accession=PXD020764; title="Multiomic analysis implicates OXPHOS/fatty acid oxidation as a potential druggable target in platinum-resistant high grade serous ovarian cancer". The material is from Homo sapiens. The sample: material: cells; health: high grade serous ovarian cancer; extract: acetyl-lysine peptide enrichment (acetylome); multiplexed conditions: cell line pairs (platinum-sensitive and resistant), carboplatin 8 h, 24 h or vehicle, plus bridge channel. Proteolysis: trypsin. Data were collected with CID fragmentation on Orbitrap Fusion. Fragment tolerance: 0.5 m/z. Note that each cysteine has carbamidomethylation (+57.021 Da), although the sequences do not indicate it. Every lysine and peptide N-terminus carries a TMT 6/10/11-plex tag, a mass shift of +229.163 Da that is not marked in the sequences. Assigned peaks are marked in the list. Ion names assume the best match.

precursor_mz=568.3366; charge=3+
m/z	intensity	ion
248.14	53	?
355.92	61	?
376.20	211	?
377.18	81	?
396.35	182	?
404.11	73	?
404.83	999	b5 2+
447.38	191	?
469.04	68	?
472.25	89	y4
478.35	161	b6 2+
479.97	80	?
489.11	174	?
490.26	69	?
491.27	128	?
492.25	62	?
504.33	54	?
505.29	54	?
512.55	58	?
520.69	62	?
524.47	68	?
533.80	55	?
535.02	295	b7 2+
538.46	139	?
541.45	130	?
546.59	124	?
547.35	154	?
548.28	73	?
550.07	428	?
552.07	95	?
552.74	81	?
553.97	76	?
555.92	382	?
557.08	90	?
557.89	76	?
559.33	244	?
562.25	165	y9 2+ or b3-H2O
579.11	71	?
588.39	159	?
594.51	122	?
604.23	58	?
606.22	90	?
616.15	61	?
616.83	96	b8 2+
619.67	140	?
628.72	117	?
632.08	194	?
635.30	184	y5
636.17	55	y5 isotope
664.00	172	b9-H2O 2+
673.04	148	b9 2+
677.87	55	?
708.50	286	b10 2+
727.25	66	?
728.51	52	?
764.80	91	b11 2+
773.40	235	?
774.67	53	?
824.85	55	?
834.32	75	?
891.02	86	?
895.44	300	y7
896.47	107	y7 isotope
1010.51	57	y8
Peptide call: RGHIDFIYLALR
Probability: 99%
Modified residues: only the fixed ones
Calculated mass: 1701.9881 Da
Share of listed intensity explained: 37%
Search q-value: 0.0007
From protein: Evolutionarily conserved signaling intermediate in Toll pathway, mitochondrial (ECSIT, Q9BQ95)
Location: 104-115
Organism: Homo sapiens